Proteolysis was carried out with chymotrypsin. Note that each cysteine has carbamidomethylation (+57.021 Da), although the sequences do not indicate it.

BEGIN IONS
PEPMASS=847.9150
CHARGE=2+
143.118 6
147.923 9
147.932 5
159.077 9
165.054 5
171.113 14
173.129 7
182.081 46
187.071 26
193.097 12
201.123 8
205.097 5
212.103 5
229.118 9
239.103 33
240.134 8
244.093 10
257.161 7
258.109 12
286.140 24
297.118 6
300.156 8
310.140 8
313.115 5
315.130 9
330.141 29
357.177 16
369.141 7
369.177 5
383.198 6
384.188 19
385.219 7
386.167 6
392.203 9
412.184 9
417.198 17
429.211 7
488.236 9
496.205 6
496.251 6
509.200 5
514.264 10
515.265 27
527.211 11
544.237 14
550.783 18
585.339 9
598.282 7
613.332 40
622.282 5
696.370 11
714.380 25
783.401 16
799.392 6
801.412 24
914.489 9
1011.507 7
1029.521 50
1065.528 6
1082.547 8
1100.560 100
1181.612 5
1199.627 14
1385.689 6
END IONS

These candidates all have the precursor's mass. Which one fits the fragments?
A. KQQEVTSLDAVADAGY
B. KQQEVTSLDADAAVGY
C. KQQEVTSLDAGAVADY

Option A: KQQEVTSLDAVADAGY. Compare the matched b and y ions: 17 for A, 13 for B and 12 for C.

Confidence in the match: 99%
Fragment ions:
ion	m/z
b10	1100.560
b9	1029.521
y1	182.081
b5	613.332
y2	239.103
b9++	515.265
internal DA	187.071
b6	714.380
internal DAV	286.140
b7	801.412
b10++	550.783
internal EVTS	417.198
internal QEV	357.177
b7-H2O	783.401
internal AV	171.113
b11	1199.627
internal QE	258.109
b6-H2O	696.370
internal DAG	244.093
b4	514.264
internal DA-CO	159.077
internal ADAG	315.130
b8	914.489
internal EV	229.118
a5	585.339
b2-NH3	240.134
internal VT	201.123
internal LDA	300.156
y3	310.140
b10-H2O	1082.547
internal VT-CO	173.129
b3	385.219
b2	257.161
b9-H2O	1011.507
y5	496.205
b4-H2O	496.251
b13	1385.689
internal AV-CO	143.118
internal QQE	386.167
b11-H2O	1181.612